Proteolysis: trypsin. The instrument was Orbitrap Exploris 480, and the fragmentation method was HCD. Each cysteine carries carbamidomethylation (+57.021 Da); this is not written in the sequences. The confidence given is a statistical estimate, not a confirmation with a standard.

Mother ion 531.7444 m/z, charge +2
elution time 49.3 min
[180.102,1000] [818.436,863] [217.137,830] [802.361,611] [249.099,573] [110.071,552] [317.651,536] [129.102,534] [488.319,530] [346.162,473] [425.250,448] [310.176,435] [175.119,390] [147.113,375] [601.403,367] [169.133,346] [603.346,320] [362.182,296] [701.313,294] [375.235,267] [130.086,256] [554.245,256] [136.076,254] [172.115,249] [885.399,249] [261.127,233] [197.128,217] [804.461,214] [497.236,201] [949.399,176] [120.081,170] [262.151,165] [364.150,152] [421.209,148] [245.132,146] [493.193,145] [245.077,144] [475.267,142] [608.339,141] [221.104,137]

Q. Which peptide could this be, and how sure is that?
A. LM[+15.9949]TFDEYK
Reliability: high, 99%

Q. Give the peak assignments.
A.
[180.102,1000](unassigned) [818.436,863](unassigned) [217.137,830](unassigned) [802.361,611](y6) [249.099,573](unassigned) [110.071,552](unassigned) [317.651,536](unassigned) [129.102,534](y1-H2O) [488.319,530](unassigned) [346.162,473](unassigned) [425.250,448](unassigned) [310.176,435](y2) [175.119,390](unassigned) [147.113,375](y1) [601.403,367](unassigned) [169.133,346](unassigned) [603.346,320](unassigned) [362.182,296](unassigned) [701.313,294](y5) [375.235,267](unassigned) [130.086,256](y1-NH3) [554.245,256](y4) [136.076,254](imm. Y) [172.115,249](unassigned) [885.399,249](y7-CH4SO) [261.127,233](b2) [197.128,217](b2-CH4SO) [804.461,214](unassigned) [497.236,201](unassigned) [949.399,176](y7) [120.081,170](imm. F) [262.151,165](unassigned) [364.150,152](int(TFD)) [421.209,148](y3-H2O) [245.132,146](unassigned) [493.193,145](int(TFDE)) [245.077,144](unassigned) [475.267,142](unassigned) [608.339,141](unassigned) [221.104,137](unassigned)